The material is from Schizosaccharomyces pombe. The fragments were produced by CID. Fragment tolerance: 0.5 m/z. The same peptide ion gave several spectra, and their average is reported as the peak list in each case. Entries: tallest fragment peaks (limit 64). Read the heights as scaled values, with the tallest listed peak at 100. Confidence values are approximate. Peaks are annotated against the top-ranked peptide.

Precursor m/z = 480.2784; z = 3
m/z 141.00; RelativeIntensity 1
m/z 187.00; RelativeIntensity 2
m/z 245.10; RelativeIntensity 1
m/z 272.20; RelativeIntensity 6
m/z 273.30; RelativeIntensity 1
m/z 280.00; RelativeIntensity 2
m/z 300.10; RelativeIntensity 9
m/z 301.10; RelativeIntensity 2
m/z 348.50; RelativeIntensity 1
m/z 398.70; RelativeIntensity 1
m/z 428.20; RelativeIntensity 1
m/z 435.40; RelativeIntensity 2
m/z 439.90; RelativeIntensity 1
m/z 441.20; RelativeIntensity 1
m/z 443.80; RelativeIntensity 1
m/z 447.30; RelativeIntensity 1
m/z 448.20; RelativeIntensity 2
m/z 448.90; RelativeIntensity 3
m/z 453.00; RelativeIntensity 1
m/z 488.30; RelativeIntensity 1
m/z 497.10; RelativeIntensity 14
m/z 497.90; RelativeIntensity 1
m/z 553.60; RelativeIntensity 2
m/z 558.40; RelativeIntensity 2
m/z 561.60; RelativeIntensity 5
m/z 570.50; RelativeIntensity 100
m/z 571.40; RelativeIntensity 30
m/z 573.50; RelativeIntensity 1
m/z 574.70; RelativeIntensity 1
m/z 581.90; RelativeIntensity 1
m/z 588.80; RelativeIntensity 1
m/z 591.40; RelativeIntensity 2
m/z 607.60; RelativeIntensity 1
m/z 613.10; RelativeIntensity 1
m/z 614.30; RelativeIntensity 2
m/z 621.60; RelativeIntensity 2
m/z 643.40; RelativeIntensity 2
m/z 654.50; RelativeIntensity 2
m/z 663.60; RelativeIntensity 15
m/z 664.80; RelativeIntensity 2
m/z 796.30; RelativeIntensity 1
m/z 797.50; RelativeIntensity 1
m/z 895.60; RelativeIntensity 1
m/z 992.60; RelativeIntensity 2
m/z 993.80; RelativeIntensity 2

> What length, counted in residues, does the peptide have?
It has 12 residues.

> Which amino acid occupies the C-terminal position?
Lysine (K).

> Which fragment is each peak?
mz,ion
558.40,y5
497.10,y9^2
570.50,y10^2
663.60,y11^2
300.10,b2
272.20,a2

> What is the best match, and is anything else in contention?
  IWFPVTHNILAK - firm